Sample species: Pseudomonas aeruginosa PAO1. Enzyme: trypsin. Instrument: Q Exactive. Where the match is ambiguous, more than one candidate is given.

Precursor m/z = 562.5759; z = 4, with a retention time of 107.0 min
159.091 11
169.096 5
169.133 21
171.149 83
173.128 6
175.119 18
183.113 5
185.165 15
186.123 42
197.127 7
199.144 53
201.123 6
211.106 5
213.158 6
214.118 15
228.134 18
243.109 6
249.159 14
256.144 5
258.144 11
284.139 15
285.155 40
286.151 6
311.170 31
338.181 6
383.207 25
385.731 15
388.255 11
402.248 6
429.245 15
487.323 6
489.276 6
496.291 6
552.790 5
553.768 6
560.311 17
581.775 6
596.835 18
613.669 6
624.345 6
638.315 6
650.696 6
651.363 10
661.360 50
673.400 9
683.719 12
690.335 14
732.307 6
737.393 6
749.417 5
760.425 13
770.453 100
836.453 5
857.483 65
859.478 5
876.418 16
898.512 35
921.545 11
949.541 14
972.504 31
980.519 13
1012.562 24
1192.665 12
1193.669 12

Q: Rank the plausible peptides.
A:
1. VVVLGRPPESLKDPVTASVQR, high, 99%

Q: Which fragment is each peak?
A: 171.149 a2, 175.119 y1, 199.144 b2, 258.144 internal ASV, 286.151 y2-NH3, 402.248 y3, 429.245 y8 2+, 489.276 y4, 560.311 y5, 650.696 y18 3+, 661.360 y6, 683.719 y19 3+, 760.425 y7, 857.483 y8, 972.504 y9

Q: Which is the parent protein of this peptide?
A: Probable short-chain dehydrogenase (PA4786, Q9HV22), residues 124 to 144.

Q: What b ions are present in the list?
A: b2.

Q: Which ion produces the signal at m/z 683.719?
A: The identity of the m/z 683.719 peak is y19 3+: the last 19 residues (VLGRPPESLKDPVTASVQR), charge 3+.